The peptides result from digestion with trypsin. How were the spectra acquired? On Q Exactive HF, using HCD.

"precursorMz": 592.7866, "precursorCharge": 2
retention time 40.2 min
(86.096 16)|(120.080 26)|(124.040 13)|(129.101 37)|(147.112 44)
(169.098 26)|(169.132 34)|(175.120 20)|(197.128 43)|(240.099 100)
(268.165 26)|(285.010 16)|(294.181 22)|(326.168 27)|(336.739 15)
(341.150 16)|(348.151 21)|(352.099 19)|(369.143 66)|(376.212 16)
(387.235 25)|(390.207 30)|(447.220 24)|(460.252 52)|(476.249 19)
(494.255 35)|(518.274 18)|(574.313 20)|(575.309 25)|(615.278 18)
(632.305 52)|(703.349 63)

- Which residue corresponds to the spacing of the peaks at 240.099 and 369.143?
  The distance between the peaks is 129.044, which fits the residue mass of glutamate (E), 129.043.

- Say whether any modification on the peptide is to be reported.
  Yes, list cyclisation to pyroglutamate on the N-terminus.

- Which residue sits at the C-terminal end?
  It is arginine (R).

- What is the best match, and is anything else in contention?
  (pyro)-QQELANQSQR
ID confidence: secure

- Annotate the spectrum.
  imm. L/I at 86.096 | y1+ at 175.120 | b2+ at 240.099 | a3+ at 341.150 | b3+ at 369.143 | y3+ at 390.207 | y4+ at 518.274 | y5-NH3+ at 615.278 | y5+ at 632.305 | y6+ at 703.349

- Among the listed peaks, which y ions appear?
  y1, y3, y4, y5 and y6.

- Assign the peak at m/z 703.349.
  The annotation at m/z 703.349 is y6+, which stands for the last 6 residues (ANQSQR), charge 1+.

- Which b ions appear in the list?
  b2 and b3.

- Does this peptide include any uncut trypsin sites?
  Count: 0.